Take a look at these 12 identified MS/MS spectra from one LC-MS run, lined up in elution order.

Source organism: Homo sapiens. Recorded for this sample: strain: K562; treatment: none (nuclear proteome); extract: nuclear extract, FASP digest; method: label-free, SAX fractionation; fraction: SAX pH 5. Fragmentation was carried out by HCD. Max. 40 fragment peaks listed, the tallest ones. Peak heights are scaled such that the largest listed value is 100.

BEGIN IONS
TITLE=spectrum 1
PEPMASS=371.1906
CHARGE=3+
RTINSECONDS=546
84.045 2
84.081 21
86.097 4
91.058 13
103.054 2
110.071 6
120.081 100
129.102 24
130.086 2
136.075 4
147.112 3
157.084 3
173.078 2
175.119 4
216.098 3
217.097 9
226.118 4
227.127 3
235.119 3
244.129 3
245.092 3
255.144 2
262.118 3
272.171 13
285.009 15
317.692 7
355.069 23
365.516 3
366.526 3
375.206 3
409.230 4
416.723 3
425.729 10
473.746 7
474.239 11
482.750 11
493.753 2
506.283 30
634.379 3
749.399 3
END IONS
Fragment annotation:
mz,ion
84.081,imm. K-NH3
110.071,imm. H
120.081,imm. F
175.119,y1
216.098,int(NT)
235.119,int(PH)
244.129,int(DK)
245.092,b2-NH3
255.144,y2-NH3
262.118,b2
272.171,y2
317.692,y5(2+)
365.516,precursor-NH3(3+)
375.206,y6(2+)
409.230,y3
416.723,y7-H2O(2+)
425.729,y7(2+)
473.746,y8-H2O(2+)
474.239,y8-NH3(2+)
482.750,y8(2+)
506.283,y4
634.379,y5
749.399,y6
Peptide matches:
* FNTDKPHPR 90%
Bonds covered: 8 of 8; Precursor neutral mass: 1110.550 Da; Residues whose order the peaks leave open: none

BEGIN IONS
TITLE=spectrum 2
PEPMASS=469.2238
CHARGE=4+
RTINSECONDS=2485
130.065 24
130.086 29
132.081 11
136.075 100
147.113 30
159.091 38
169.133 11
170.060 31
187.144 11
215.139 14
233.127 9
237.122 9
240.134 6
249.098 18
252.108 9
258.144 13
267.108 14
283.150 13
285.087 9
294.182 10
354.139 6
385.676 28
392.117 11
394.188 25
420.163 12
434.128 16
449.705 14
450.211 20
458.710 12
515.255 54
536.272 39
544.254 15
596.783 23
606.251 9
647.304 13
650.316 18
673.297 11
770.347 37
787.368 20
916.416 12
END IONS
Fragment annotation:
mz,ion
130.086,y1-NH3
136.075,imm. Y
147.113,y1
187.144,int(IT-CO)
215.139,int(IT)
249.098,int(EH-H2O)
252.108,int(HN)
258.144,y2-H2O
267.108,int(EH)
354.139,int(SEH)
385.676,y6-NH3(2+)
394.188,y6(2+)
449.705,y7-H2O(2+)
458.710,y7(2+)
515.255,y8(2+)
536.272,y4
544.254,b9(2+)
596.783,y9(2+)
647.304,y10(2+)
650.316,y5
770.347,y6-NH3
787.368,y6
916.416,y7
Peptide matches:
* NSEHITYLEHNPYEK 99%
Bonds covered: 8 of 14; Precursor neutral mass: 1872.866 Da; Residues whose order the peaks leave open: N1-I5, P12-E14

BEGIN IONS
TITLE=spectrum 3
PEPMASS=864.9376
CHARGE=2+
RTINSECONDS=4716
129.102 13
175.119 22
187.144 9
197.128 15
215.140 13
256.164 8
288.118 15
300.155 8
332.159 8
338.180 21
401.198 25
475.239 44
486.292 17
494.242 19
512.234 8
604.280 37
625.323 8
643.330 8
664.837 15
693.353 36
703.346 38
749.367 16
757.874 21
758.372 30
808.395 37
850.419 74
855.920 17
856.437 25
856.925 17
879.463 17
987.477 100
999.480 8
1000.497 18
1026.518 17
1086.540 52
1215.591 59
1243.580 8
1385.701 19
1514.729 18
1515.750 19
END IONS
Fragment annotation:
mz,ion
175.119,y1
187.144,a2
197.128,b2-H2O
215.140,b2
288.118,int(TEG)
300.155,int(EGL)
338.180,y2
401.198,b4
475.239,y3
494.242,y7(2+)
604.280,y4
625.323,b6-H2O
643.330,b6
664.837,y10(2+)
693.353,y11(2+)
703.346,y5
749.367,y12-NH3(2+)
757.874,y12(2+)
758.372,y12(2+)+i
808.395,y13(2+)
850.419,y6
855.920,precursor-H2O(2+)
856.437,precursor-NH3(2+)
879.463,b8
987.477,y7
1026.518,b9
1086.540,y8
1215.591,y9
1385.701,y11
1514.729,y12
Peptide matches:
* ITEGLEVHFVEHYR 99%
Bonds covered: 13 of 13; Precursor neutral mass: 1727.861 Da; Residues whose order the peaks leave open: none

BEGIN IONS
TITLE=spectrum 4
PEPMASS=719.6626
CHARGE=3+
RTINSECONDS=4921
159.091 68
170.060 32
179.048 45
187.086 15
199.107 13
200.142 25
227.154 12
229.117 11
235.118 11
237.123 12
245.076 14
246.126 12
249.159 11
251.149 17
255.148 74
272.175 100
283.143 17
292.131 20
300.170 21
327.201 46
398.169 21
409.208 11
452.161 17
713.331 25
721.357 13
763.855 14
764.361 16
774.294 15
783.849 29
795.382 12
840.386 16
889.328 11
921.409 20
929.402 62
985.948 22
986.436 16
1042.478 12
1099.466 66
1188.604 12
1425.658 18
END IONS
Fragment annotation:
mz,ion
159.091,imm. W
179.048,y1
199.107,int(TP)
229.117,int(LD)
245.076,int(DE)
272.175,a2
292.131,y2
300.170,b2
327.201,int(PTK)
452.161,y3
713.331,y12(2+)
763.855,y13(2+)
764.361,y13(2+)+i
774.294,y6
889.328,y7
929.402,y16(2+)
985.948,y17(2+)
1099.466,y9
1425.658,y12
Peptide matches:
* WLDESTPTKPIDNHAC[Carbamidomethyl]LC[Carbamidomethyl] 99%
Bonds covered: 10 of 17; Precursor neutral mass: 2155.966 Da; Residues whose order the peaks leave open: D3-S5, P7-K9, P10-I11, N13-A15

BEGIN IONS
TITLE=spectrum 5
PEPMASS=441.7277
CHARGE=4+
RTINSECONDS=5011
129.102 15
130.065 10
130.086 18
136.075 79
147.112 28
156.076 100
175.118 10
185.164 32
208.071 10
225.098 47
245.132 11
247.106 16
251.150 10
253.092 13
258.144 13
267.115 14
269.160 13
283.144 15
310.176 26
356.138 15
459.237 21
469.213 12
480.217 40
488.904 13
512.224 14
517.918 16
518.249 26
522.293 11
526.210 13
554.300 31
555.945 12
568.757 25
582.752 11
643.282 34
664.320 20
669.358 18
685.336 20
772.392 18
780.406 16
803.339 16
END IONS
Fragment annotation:
mz,ion
156.076,y1
185.164,a2
251.150,y2-H2O
269.160,y2
356.138,int(SHM)
488.904,y13(3+)
517.918,y14(3+)
518.249,y14(3+)+i
664.320,y12(2+)
772.392,y7
Peptide matches:
* VISHMLSSHGGEIFLH 90%
Bonds covered: 6 of 15; Precursor neutral mass: 1762.882 Da; Residues whose order the peaks leave open: V1-I2, M5-H9, G10-F14

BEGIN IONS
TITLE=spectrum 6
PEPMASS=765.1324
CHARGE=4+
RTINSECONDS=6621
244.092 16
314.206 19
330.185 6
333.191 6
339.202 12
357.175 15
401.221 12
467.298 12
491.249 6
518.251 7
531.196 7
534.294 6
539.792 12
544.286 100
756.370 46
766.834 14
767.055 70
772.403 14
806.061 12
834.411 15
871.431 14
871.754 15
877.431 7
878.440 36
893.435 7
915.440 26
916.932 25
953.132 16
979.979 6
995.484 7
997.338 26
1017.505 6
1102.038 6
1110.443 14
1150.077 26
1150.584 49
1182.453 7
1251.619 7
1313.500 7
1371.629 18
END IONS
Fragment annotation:
mz,ion
244.092,int(DQ)
314.206,b3
333.191,y2
339.202,int(PGLA)
357.175,int(LDQ)
467.298,int(PGLAK)
544.286,y4
756.370,y6
767.055,y20(3+)
834.411,y22(3+)
893.435,y7
915.440,y24(3+)
916.932,y15(2+)
953.132,y25(3+)
1150.077,y20(2+)
1150.584,y20(2+)+i
1371.629,y11
Peptide matches:
* SLLDQSDPGLAKPQHVTETFHPDPNWK 90%
Bonds covered: 10 of 26; Precursor neutral mass: 3056.500 Da; Residues whose order the peaks leave open: S1-L2, D4-Q5, S6-D7, P8-K12, P13-V16, T17-F20, P22-D23, P24-N25, W26-K27

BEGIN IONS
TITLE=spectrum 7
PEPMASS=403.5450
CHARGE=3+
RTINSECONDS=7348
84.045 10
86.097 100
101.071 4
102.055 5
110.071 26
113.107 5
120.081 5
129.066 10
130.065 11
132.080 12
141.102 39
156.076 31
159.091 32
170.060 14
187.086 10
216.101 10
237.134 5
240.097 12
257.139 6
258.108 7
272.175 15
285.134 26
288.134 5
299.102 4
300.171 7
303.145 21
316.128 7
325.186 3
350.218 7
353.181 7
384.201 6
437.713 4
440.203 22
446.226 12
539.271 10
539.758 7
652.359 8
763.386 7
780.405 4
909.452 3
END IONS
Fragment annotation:
mz,ion
84.045,imm. E-H2O
86.097,imm. L/I
101.071,imm. Q
102.055,imm. E
110.071,imm. H
120.081,imm. F
156.076,y1
159.091,imm. W
237.134,int(VH)
240.097,int(EQ-H2O)
258.108,int(EQ)
272.175,a2
285.134,y2-H2O
288.134,int(WE-CO)
300.171,b2
303.145,y2
316.128,int(WE)
350.218,int(LVH)
384.201,int(VHF)
440.203,y3
446.226,y7-H2O(2+)
539.271,y4
539.758,y8-NH3(2+)
652.359,y5
763.386,y6-NH3
909.452,y7
Peptide matches:
* LWEQLVHFH 98%
Bonds covered: 6 of 8; Precursor neutral mass: 1207.613 Da; Residues whose order the peaks leave open: L1-W2, E3-Q4

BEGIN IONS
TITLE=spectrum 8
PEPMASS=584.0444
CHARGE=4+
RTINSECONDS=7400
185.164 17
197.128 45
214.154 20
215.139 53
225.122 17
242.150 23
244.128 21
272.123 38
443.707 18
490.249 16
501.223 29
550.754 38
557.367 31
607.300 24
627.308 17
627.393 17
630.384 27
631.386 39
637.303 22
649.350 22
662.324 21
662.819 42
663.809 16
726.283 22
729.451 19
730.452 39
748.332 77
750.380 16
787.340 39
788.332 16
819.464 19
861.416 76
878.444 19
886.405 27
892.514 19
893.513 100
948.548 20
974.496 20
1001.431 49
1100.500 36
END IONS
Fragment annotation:
mz,ion
214.154,int(LQ-CO)
215.139,a2
225.122,b2-H2O
242.150,int(LQ)
443.707,y7(2+)
490.249,y4
501.223,y8(2+)
550.754,y9(2+)
607.300,y10(2+)
627.308,y5
662.324,y11-H2O(2+)
748.332,b7-H2O
787.340,y6
861.416,b8-H2O
886.405,y7
974.496,b9-H2O
1001.431,y8
1100.500,y9
Peptide matches:
* ELSANHNILQIVDVC[Carbamidomethyl]HDVEK 90%
Bonds covered: 7 of 19; Precursor neutral mass: 2332.148 Da; Residues whose order the peaks leave open: E1-Q10, D17-K20

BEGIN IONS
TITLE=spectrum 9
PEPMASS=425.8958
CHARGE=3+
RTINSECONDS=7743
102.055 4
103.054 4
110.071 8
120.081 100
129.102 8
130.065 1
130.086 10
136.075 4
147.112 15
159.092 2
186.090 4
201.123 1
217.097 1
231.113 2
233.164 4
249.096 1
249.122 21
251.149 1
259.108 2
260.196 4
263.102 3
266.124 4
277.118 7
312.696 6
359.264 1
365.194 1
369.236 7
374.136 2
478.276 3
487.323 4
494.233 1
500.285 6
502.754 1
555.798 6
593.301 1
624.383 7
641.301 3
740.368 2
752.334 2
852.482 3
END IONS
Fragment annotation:
mz,ion
102.055,imm. E
110.071,imm. H
120.081,imm. F
129.102,y1-H2O
130.086,y1-NH3
147.112,y1
249.122,a2
251.149,int(IH)
259.108,b2-H2O
260.196,y2
263.102,int(FD)
266.124,int(HQ)
277.118,b2
312.696,y5(2+)
359.264,y3
365.194,int(HQV)
369.236,y6(2+)
478.276,int(IHQV)
487.323,y4
494.233,int(DIHQ)
500.285,y8(2+)
555.798,y9-H2O(2+)
624.383,y5
852.482,y7
Peptide matches:
* FEFDIHQVIK 99%
Bonds covered: 8 of 9; Precursor neutral mass: 1274.666 Da; Residues whose order the peaks leave open: F1-E2

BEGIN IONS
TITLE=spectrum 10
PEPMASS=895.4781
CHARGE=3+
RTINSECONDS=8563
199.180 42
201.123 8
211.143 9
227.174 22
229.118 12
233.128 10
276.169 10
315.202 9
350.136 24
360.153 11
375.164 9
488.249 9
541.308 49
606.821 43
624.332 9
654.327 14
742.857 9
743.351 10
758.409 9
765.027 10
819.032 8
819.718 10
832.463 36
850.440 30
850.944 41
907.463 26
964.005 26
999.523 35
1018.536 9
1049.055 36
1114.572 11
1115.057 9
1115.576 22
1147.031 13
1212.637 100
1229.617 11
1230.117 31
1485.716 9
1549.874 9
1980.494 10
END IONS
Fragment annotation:
mz,ion
199.180,a2
227.174,b2
276.169,y2
350.136,int(ADY)
360.153,int(PDF)
488.249,int(PDFK)
541.308,y5
606.821,y11(2+)
758.409,b7
832.463,y7
850.440,y15(2+)
850.944,y15(2+)+i
907.463,y16(2+)
964.005,y17(2+)
999.523,y18(2+)
1018.536,y9
1049.055,y19(2+)
1114.572,y20(2+)
1115.576,y10
1212.637,y11
1229.617,y22(2+)
1230.117,y22(2+)+i
Peptide matches:
* LITEMVALNPDFKPPADYKPPATR 99%
Bonds covered: 13 of 23; Precursor neutral mass: 2683.412 Da; Residues whose order the peaks leave open: T3-E4, P10-K13, A16-D17, Y18-K19, P20-A22, T23-R24

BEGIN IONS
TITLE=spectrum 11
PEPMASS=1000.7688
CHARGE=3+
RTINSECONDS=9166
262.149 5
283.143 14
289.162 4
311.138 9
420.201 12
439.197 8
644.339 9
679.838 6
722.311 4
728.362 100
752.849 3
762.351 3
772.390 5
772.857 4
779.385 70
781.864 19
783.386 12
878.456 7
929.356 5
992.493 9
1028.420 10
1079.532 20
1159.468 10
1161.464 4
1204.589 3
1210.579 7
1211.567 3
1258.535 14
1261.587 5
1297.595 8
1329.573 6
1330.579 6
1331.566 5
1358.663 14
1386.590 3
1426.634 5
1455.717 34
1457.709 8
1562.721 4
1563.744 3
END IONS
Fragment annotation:
mz,ion
289.162,y2
420.201,y3
722.311,b14(2+)
762.351,y6-NH3
779.385,y6
878.456,y7
929.356,b8
992.493,y8
1028.420,b9
1079.532,y9
1159.468,b10
1210.579,y10
1258.535,b11
1297.595,y11
1329.573,b12
1330.579,b12+i
1386.590,b13
1426.634,y12
Peptide matches:
* SLMC[Carbamidomethyl]GHQDVMVAGGMESMSNVPYVMNR 99%
Bonds covered: 16 of 26; Precursor neutral mass: 2999.285 Da; Residues whose order the peaks leave open: S1-D8, P22-V24, N26-R27

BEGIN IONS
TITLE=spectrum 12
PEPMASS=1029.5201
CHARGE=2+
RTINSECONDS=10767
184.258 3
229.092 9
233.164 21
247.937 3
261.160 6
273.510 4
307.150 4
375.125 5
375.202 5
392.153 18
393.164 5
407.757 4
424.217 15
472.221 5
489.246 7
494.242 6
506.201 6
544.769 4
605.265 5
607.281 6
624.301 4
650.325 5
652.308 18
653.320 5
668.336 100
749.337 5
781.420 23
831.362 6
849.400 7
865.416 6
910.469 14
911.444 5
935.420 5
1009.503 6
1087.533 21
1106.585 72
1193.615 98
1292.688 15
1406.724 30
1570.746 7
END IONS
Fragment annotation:
mz,ion
229.092,int(NN)
233.164,a2
261.160,b2
375.202,b3
392.153,int(NNY)
424.217,y4
472.221,b4-NH3
489.246,b4
506.201,int(NNYN)
652.308,b5
668.336,y6
781.420,y7
865.416,b7
910.469,y8
935.420,b8-NH3
1106.585,y10
1193.615,y11
1292.688,y12
1406.724,y13
Peptide matches:
* FINNYNVSPVELPFGGYK 99%
Bonds covered: 11 of 17; Precursor neutral mass: 2057.026 Da; Residues whose order the peaks leave open: F1-I2, P9-V10, P13-F14, G15-K18